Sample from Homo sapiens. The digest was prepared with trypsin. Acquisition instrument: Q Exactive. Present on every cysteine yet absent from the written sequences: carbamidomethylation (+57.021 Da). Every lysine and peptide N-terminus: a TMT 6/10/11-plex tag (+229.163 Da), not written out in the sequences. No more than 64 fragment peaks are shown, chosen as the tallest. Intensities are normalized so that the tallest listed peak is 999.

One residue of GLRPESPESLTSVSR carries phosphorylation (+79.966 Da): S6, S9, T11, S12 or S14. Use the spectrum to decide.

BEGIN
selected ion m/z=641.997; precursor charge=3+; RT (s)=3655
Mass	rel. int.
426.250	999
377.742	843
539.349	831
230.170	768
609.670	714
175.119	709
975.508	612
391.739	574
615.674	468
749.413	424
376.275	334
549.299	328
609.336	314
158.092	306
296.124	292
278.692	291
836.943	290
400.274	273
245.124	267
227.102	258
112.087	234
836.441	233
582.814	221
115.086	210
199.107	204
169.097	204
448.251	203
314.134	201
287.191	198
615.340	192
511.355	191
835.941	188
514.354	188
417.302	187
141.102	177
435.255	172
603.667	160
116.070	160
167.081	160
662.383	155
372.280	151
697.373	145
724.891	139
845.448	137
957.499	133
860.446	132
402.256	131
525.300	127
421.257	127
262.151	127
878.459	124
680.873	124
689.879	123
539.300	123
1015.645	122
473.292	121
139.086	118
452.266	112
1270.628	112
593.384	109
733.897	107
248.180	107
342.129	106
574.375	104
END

y7 at 749.413, y8 at 878.459 and y9 at 975.508 can be explained by S6 but not by S9. The ions y5 at 549.299, y7 at 749.413 and y9 at 975.508 fit S6 and not T11. The assignment to S6 agrees with y5 at 549.299, y7 at 749.413 and y9 at 975.508, while the assignment to S12 does not. Site: S6. Peptide: GLRPES[Phospho]PESLTSVSR.

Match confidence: 99%
Interpreted peaks:
112.09  imm R-NH3
158.09  y1-NH3
175.12  y1
199.11  int PE-CO
227.10  int PE
230.17  tag ion
245.12  y2-NH3
262.15  y2
278.69  b3^2+
287.19  b1
296.12  int PES-H2O
314.13  int PES
372.28  a2
391.74  b5^2+
400.27  b2
426.25  b6-H3PO4^2+
448.25  y4
539.30  b8-H3PO4^2+
539.35  b3-NH3
549.30  y5
582.81  b9-H3PO4^2+
609.34  p-H3PO4^3+
662.38  y6
689.88  b11-H3PO4^2+
749.41  y7
860.45  y8-H2O
878.46  y8
957.50  y9-H2O
975.51  y9
1270.63  y12-H3PO4